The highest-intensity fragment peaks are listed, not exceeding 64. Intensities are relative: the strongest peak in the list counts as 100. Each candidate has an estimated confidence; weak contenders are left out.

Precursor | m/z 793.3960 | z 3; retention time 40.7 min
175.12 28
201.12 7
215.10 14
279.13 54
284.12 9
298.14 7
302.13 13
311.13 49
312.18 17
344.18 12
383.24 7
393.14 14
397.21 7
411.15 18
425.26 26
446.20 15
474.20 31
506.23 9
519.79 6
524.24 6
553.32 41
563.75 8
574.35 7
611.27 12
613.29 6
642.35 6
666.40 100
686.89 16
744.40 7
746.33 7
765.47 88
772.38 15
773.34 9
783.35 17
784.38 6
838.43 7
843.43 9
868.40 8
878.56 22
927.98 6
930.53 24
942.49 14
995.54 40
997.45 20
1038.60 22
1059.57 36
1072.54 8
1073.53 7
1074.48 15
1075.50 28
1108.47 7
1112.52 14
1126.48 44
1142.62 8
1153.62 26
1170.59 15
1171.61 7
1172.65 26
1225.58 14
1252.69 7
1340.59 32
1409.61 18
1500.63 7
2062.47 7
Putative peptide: (pyro)-QPDSLSKEEEVDC(cam)LVLQLHR
How sure: 99%
Mods: cyclisation to pyroglutamate on the N-terminus and carbamidomethylation on C13
Theoretical neutral mass: 2377.1584 Da
Protein's organism: Homo sapiens
Fragment annotation: y1 175.12 | y2 312.18 | y3 425.26 | y4 553.32 | y5 666.40 | y6 765.47 | y6++ 383.24 | y7 878.56 | y8 1038.60 | y8++ 519.79 | y9 1153.62 | y10 1252.69 | y15++ 927.98 | b4 411.15 | b5 524.24 | b6 611.27 | b8 868.40 | b9 997.45 | b10 1126.48 | b10++ 563.75 | b11 1225.58 | b11++ 613.29 | b12 1340.59 | b13 1500.63 | b4-H2O 393.14 | b5-H2O 506.23 | b10-H2O 1108.47 | int(SL) 201.12 | int(VD) 215.10

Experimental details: The sample material stems from Homo sapiens. Conditions of this sample: run type: fraction series; strain: Hep3B; material: cells; health: hepatocellular carcinoma; method: Q Exactive, data-dependent LC-MS/MS; fraction: fraction 2. The spectra were recorded with HCD fragmentation.